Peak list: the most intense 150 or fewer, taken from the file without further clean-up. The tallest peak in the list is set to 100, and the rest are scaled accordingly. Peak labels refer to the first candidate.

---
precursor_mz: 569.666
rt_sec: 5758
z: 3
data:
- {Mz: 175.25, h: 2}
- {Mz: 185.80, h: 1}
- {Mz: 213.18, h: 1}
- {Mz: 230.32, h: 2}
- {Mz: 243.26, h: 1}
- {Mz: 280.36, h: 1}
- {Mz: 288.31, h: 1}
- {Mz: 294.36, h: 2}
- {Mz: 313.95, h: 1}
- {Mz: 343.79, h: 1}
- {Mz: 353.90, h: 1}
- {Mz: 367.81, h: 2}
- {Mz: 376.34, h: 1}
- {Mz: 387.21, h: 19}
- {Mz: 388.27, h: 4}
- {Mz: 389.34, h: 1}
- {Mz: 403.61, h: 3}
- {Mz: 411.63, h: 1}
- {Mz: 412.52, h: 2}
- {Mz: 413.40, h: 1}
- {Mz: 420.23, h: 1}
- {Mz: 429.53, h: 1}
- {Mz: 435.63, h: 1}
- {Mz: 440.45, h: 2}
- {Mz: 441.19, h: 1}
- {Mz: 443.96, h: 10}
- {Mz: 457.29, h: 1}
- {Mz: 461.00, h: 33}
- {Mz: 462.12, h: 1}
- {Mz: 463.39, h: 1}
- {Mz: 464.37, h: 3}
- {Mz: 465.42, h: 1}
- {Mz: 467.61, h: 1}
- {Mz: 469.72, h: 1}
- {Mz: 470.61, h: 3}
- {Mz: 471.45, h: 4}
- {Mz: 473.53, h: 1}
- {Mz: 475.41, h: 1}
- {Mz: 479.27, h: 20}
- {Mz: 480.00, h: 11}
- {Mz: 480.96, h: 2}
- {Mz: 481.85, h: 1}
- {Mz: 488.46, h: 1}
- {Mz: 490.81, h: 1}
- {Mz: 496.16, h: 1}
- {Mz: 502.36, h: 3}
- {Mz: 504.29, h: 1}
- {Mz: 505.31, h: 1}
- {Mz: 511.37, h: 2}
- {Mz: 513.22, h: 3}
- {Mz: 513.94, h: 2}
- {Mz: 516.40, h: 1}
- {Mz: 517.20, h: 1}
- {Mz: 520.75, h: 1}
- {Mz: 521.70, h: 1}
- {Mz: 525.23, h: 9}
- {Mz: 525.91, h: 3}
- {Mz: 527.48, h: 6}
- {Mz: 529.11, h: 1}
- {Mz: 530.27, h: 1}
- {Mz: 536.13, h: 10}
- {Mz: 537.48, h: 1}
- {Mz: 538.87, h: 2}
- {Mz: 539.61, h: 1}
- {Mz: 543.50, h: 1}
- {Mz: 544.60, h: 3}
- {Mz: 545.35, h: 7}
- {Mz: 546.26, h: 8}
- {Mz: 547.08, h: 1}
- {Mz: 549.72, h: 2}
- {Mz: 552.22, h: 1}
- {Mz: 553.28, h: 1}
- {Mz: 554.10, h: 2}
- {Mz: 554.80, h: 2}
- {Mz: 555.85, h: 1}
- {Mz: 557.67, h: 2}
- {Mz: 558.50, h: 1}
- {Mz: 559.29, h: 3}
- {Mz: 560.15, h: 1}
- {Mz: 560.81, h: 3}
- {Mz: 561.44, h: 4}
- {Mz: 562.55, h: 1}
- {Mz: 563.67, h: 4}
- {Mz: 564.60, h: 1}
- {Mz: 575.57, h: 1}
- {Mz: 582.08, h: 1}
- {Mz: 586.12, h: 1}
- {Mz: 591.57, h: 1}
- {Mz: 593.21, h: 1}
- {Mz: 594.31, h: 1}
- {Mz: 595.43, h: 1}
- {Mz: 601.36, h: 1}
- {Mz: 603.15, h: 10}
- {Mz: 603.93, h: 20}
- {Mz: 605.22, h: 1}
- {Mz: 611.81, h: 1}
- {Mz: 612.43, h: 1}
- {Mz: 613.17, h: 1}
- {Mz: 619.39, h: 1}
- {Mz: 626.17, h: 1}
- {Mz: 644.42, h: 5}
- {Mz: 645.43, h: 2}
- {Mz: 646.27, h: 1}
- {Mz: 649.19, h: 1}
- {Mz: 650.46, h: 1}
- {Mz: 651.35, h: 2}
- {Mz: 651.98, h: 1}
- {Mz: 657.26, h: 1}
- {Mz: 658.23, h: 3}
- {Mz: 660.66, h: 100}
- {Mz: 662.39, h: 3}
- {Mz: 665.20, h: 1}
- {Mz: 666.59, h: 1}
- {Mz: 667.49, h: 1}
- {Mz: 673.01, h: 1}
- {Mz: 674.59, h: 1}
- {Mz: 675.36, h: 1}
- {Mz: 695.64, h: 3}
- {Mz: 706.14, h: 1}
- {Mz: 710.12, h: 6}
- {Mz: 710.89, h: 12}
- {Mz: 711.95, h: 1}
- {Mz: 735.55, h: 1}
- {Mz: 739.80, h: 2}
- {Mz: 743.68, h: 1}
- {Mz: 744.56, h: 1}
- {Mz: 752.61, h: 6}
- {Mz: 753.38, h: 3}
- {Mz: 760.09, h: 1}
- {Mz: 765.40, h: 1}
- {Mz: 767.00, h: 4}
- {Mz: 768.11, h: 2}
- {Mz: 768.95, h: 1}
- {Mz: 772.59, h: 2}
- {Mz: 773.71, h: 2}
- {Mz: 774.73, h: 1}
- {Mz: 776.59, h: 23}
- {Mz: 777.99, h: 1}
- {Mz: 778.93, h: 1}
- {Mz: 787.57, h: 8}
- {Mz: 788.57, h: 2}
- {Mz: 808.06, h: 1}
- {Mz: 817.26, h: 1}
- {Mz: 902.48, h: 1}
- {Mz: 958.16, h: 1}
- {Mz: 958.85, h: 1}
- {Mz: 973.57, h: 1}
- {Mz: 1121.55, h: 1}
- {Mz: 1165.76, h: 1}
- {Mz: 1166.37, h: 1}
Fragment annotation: 175.25 [y1 +R], 387.21 [y3 +VL], 502.36 [y4 +D], 559.29 [y5 +G], 658.23 [y6 +V], 560.81 [y10^2], 461.00 [b4^2], 525.23 [b5^2 +E], 603.15 [b7^2 +VG], 660.66 [b8^2 +D], 710.89 [b9^2 +V], 767.00 [b10^2 +L], 388.27 [y3 isotope], 560.15 [y5 isotope]
Putative peptide: [TMT6plex]-K[TMT6plex]FADEVGDVLR
P(correct): 99%
Molecular formula: C71[13C]8H129N17[15N]2O22
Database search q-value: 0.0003
Protein: E3 ubiquitin-protein ligase HERC2 (PAPYR_6903, A0ABQ8UH86)
Neutral mass: 1705.976 Da
Order not shown by the fragments: F2-D4

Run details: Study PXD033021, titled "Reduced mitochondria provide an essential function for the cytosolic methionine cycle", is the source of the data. The sample originates from Paratrimastix pyriformis. Sample conditions: material: cells; tmt channels: differential centrifugation subcellular fractions (LOPIT). enzyme=trypsin. Setup: Orbitrap Fusion, CID. MS2 resolution: low (0.5 m/z tolerance).